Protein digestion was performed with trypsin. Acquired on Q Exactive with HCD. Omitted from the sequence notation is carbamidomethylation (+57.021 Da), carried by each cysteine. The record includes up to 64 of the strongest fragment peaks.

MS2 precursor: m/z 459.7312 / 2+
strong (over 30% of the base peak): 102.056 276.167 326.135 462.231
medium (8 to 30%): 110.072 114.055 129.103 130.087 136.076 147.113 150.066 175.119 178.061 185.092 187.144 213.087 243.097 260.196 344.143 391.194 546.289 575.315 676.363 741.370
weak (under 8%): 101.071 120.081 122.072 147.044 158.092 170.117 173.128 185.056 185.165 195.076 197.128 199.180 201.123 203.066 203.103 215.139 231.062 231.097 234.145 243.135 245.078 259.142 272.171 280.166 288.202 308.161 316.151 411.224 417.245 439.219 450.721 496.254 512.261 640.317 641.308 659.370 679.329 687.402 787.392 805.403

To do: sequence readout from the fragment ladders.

Precursor: m/z 459.7312; charge: 2+; neutral mass: 917.448 Da.

y ladder (C-terminus first), start = water + proton (19.018):
y1 175.119: +156.101 = R
y2 276.167: +101.048 = T
y3 391.194: +115.027 = D
y4 462.231: +71.037 = A
y5 575.315: +113.084 = L/I
y6 676.363: +101.048 = T
y7 805.403: +129.040 = E
Between the last y ion and the whole peptide (MH+): 113.05 = A with the terminal +42.01

The b series is read from the N-terminus and starts from a proton (1.007):
b1 114.055: +113.048 = A with the terminal +42.01
b2 243.097: +129.042 = E
b3 344.143: +101.046 = T

The peptide in the match is (+42.01)-AETIADTR, at 917.445 Da by calculation. The steps do not tell L from I, so the letters chosen there are not shown by the ladders.

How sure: confident, 99%
Peak labels:
276.167  y2+
462.231  y4+
102.056  imm. E
326.135  b3-H2O+
676.363  y6+
575.315  y5+
114.055  b1+
175.119  y1+
243.097  b2+
213.087  int(ET-H2O)
344.143  b3+
391.194  y3+
187.144  int(TI-CO)
805.403  y7+
215.139  int(TI)
231.097  int(ET)
787.392  y7-H2O+
259.142  y2-NH3+
203.103  int(ET-CO)
316.151  a3+
450.721  precursor-H2O++
158.092  y1-NH3+
197.128  int(TI-H2O)
439.219  b4-H2O+